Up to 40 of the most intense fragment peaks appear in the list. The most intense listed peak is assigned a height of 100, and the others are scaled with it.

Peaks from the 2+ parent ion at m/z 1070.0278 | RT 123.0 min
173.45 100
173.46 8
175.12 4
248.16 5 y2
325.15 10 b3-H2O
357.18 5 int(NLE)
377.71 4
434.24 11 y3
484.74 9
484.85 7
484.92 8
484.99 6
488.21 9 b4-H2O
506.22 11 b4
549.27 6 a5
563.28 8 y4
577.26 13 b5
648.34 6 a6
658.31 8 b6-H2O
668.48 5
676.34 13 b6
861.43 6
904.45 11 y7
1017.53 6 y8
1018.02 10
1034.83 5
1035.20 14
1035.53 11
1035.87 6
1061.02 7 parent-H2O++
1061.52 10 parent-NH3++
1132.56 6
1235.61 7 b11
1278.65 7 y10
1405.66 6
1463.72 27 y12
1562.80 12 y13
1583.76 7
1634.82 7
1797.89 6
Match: (+27.99)-EGKYAVGQFNINNLEWTK
Conf.: very likely
PTMs: formylation on the N-terminus
Formula: C97H143N25O30
Matched intensity: 45%
Cleavages seen: 9 of 17
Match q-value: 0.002
Residues the ladder does not order: E1-Y4, G7-Q8, F9-N10, N12-L14, T17-K18

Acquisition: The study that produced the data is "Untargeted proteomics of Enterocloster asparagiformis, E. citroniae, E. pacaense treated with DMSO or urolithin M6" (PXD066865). Sample conditions: material: cell lysate; treatment: vehicle (DMSO); time: 4 h. The peptides result from digestion with trypsin. Data acquired on Orbitrap Fusion.